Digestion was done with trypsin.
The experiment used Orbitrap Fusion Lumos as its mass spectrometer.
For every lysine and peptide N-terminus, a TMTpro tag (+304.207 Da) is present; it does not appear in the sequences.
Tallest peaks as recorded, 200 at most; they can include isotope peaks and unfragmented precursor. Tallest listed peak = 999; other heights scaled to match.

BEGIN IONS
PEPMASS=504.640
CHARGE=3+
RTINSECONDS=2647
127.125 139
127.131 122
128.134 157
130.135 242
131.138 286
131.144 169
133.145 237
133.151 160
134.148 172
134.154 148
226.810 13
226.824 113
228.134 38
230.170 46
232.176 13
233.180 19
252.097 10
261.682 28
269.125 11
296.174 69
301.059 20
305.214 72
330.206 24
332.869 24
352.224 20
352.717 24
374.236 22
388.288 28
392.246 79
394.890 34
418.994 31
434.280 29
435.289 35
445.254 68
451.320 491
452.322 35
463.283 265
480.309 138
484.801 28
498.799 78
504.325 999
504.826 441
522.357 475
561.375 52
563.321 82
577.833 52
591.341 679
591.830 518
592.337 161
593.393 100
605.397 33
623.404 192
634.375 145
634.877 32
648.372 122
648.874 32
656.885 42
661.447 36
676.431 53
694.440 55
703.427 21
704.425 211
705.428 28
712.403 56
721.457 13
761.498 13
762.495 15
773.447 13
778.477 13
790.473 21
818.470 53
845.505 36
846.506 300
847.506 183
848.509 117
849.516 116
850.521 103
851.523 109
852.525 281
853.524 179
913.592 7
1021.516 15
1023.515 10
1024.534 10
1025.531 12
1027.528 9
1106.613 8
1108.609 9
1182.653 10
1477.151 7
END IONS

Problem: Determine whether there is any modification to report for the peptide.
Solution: The answer is no.

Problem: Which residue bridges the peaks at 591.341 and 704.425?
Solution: Gap of 113.084 observed, consistent with residue mass 113.084 for leucine or isoleucine (L/I).

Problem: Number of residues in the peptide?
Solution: The peptide is 9 residues long.

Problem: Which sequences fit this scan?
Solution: SAQLNATAK (confident)

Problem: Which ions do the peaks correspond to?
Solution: 127.125 (tag reporter), 127.131 (tag reporter), 128.134 (tag reporter), 130.135 (tag reporter), 131.138 (tag reporter), 131.144 (tag reporter), 133.145 (tag reporter), 133.151 (tag reporter), 134.148 (tag reporter), 134.154 (tag reporter), 228.134 (int(LN)), 261.682 (y2²⁺), 305.214 (intact tag), 392.246 (b1), 435.289 (a2), 451.320 (y1), 452.322 (y1 isotope), 463.283 (b2), 522.357 (y2), 591.341 (b3), 605.397 (y3-H2O), 623.404 (y3), 676.431 (y4-H2O), 694.440 (y4), 704.425 (b4), 705.428 (b4 isotope), 790.473 (y5-H2O), 818.470 (b5)